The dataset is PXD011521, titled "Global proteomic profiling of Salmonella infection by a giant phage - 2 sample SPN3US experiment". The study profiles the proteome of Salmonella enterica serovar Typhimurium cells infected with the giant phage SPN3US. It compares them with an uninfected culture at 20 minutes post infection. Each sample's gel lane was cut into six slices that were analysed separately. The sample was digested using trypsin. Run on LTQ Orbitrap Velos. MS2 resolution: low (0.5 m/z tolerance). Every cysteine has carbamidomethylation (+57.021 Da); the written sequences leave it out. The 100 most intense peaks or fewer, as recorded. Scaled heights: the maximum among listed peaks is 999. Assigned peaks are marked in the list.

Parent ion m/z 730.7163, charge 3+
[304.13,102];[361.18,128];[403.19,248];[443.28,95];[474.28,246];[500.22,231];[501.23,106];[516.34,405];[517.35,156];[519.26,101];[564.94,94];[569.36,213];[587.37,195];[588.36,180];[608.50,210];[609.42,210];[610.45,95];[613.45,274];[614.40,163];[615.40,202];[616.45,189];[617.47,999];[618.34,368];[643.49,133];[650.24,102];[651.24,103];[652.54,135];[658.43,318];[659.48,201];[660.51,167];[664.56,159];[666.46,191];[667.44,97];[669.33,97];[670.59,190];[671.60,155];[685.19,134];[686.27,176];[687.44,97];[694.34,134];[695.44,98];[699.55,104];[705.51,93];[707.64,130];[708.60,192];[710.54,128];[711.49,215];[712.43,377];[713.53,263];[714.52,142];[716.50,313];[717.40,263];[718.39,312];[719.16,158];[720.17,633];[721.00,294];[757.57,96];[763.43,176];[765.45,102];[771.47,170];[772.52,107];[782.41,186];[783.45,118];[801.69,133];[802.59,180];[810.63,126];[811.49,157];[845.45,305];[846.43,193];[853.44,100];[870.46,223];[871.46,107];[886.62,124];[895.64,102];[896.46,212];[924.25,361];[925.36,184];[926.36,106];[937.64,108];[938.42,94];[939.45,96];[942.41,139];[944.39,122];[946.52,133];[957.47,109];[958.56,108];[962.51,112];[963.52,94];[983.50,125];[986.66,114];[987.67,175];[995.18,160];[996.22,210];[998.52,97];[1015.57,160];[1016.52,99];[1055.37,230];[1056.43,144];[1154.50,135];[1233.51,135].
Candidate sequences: unassigned
Neutral mass: 2189.127 Da